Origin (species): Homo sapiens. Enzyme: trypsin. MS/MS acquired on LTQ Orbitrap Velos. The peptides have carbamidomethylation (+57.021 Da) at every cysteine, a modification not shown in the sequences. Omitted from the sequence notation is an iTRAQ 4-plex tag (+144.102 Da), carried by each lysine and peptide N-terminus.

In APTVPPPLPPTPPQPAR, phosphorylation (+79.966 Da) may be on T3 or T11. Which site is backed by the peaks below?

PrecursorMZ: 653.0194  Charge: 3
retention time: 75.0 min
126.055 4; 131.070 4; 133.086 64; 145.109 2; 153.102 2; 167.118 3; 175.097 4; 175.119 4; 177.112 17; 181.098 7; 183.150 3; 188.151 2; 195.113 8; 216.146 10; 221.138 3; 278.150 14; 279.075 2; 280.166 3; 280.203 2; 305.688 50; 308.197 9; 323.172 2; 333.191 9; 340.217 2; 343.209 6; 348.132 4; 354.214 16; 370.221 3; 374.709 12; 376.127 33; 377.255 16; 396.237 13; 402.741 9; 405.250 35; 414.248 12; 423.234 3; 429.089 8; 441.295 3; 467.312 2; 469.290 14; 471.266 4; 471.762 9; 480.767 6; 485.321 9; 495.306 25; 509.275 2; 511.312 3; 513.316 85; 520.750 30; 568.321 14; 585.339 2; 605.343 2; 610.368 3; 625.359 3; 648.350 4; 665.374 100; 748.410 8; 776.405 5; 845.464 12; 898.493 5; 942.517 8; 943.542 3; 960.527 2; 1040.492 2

Placement on T11 fits b3 at 414.248, b4 at 513.316 and y9(2+) at 520.750; placement on T3 does not. The peptide is APTVPPPLPPT[+79.9663]PPQPAR, with the modification on T11.

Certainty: near certain, 99%
Identified fragments:
* 175.119 = y1 +R
* 343.209 = y3 +PA
* 471.266 = y4 +Q
* 568.321 = y5 +P
* 665.374 = y6 +P
* 333.191 = y6(2+)
* 1040.492 = y9 +PPT[+79.9663]
* 520.750 = y9(2+)
* 216.146 = b1 +A
* 414.248 = b3 +PT
* 513.316 = b4 +V
* 610.368 = b5 +P
* 648.350 = y6-17
* 748.410 = y7-98
* 374.709 = y7-98(2+)
* 845.464 = y8-98
* 423.234 = y8-98(2+)
* 942.517 = y9-98
* 471.762 = y9-98(2+)
* 625.359 = y12-98(2+)
* 396.237 = b3-18
* 495.306 = b4-18
* 188.151 = a1
* 485.321 = a4
* 167.118 = internal PP-28
* 195.113 = internal PP
* 279.075 = internal PT[+79.9663]
* 308.197 = internal PPL
* 323.172 = internal PPQ
* 376.127 = internal PPT[+79.9663]
* 405.250 = internal PPPL
* 145.109 = whole tag